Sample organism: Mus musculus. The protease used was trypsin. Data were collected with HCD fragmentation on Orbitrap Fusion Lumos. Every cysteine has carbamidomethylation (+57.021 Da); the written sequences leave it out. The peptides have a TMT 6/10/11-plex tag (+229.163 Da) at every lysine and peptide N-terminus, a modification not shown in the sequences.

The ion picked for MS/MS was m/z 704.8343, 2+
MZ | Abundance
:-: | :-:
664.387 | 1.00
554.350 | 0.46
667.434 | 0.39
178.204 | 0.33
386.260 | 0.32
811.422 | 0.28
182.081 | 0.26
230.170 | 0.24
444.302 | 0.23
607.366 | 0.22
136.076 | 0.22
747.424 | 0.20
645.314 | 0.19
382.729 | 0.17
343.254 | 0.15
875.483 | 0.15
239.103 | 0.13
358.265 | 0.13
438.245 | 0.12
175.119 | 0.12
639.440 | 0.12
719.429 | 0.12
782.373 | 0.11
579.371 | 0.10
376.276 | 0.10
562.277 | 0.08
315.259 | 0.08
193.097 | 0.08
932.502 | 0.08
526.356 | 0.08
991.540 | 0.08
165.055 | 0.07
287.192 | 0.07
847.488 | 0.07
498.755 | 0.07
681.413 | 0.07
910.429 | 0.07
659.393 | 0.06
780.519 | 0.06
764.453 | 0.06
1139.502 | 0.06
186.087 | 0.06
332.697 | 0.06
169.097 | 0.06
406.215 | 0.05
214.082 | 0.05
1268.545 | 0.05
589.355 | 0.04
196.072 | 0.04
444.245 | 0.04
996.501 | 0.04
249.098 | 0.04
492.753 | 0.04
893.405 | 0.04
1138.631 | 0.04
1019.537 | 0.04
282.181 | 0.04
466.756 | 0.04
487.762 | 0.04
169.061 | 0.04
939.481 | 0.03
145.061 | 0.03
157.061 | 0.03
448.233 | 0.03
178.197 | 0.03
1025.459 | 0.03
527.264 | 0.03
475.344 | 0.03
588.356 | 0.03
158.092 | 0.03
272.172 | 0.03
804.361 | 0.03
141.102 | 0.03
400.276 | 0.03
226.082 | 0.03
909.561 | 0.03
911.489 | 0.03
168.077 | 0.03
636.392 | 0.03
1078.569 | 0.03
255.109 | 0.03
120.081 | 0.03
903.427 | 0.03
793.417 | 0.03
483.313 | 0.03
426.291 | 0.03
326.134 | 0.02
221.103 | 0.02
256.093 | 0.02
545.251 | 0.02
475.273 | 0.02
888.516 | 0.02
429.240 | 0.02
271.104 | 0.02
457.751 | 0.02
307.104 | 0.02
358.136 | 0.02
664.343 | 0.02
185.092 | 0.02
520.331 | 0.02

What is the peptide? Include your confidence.
  ITYGM[Oxidation]QGSSGY, 0.99

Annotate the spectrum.
immonium Y at 136.08; y(1)+ at 182.08; intact tag at 230.17; y(2)+ at 239.10; a(1)+ at 315.26; y(3)+ at 326.13; b(1)+ at 343.25; b(2)-H2O+ at 426.29; b(2)+ at 444.30; a(3)+ at 579.37; b(3)-H2O+ at 589.36; b(3)+ at 607.37; a(4)+ at 636.39; b(4)+ at 664.39; b(5)-CH4SO+ at 747.42; b(5)-H2O+ at 793.42; b(5)+ at 811.42; b(6)-CH4SO+ at 875.48; a(6)+ at 911.49; b(7)-CH4SO+ at 932.50; b(6)+ at 939.48; b(7)+ at 996.50; b(8)-CH4SO+ at 1019.54

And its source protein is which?
Plasma kallikrein (Klkb1, P26262), residues 360 to 370.

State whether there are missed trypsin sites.
Zero missed sites.

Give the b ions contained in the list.
b1, b2, b3, b4, b5, b6 and b7.

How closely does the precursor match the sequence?
The theoretical value, m/z 704.8344, yields a relative error of -0.2 ppm.